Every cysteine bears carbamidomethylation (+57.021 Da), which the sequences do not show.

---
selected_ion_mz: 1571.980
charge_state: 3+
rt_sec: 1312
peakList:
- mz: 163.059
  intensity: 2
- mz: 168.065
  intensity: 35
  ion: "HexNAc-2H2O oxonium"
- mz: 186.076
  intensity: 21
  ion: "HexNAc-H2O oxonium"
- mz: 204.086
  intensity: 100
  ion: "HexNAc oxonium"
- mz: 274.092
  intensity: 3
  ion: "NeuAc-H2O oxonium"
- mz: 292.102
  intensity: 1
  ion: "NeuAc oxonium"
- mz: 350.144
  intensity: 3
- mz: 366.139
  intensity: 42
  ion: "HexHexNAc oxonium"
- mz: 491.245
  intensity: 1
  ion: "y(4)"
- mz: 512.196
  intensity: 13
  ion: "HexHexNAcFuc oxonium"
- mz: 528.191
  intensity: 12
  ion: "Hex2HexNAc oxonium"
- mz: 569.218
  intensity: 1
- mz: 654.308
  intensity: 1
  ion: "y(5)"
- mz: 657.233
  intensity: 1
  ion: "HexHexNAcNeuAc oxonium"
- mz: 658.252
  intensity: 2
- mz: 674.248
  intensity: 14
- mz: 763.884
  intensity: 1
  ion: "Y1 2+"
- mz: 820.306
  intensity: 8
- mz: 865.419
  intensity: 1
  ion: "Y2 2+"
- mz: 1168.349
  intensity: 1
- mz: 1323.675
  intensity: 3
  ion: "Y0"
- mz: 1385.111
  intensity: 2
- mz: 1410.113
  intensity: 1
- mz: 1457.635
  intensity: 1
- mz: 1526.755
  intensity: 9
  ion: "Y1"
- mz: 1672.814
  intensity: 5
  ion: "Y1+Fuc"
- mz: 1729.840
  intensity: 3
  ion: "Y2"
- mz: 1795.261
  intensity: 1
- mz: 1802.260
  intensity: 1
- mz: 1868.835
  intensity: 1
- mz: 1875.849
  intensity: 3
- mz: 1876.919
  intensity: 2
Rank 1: IVNETLYENTK plus an N-glycan near 3389 Da; its composition is open, taking the precursor as the M+1 isotope peak 90%
Measured neutral mass: 4712.918 Da

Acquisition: Enzymatic digestion was performed using trypsin. How were the ions fragmented? By HCD.